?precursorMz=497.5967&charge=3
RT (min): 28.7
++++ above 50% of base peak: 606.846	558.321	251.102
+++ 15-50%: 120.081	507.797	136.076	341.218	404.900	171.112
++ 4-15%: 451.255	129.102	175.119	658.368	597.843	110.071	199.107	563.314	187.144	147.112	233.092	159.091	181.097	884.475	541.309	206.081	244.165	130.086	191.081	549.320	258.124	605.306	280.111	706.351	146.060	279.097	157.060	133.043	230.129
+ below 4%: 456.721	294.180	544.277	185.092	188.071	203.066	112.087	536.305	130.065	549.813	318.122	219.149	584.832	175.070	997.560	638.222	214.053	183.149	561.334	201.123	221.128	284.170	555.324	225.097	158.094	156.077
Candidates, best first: {"N(+0.98)YPTISRPLIC(+57.02)R": "99%"}
Modifications: deamidation on N1 and carbamidomethylation on C11 | Chemical formula: C65H107N19O19S | Calculated monoisotopic mass: 1489.7711 Da | Explained intensity: 66% | Bonds covered: 6 of 11 | Observed mass: 1489.768 Da | Order not shown by the fragments: N1-Y2, S6-R7, P8-C11
Peak identities: imm. R-NH3 at 112.09 | imm. C(cam) at 133.04 | imm. Y at 136.08 | y1-NH3 at 158.09 | int(PT-CO) at 171.11 | y1 at 175.12 | int(PT-H2O) at 181.10 | int(PT) at 199.11 | int(IS) at 201.12 | a2 at 251.10 | b2 at 279.10 | y2-NH3 at 318.12 | y10^3 at 404.90 | y7^2 at 451.26 | y8^2 at 507.80 | y9-H2O^2 at 549.32 | int(PTISR) at 555.32 | y9^2 at 558.32 | y10-H2O^2 at 597.84 | y10^2 at 606.85 | y5 at 658.37 | y7-NH3 at 884.48 | y8-NH3 at 997.56

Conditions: Source species: Homo sapiens. The sample: material: urine; clinical group: healthy; extract: protein fraction (ultrafiltration retentate, digested); fraction: fraction 6; method: LC-MS/MS, Q Exactive. Which fragmentation method? HCD.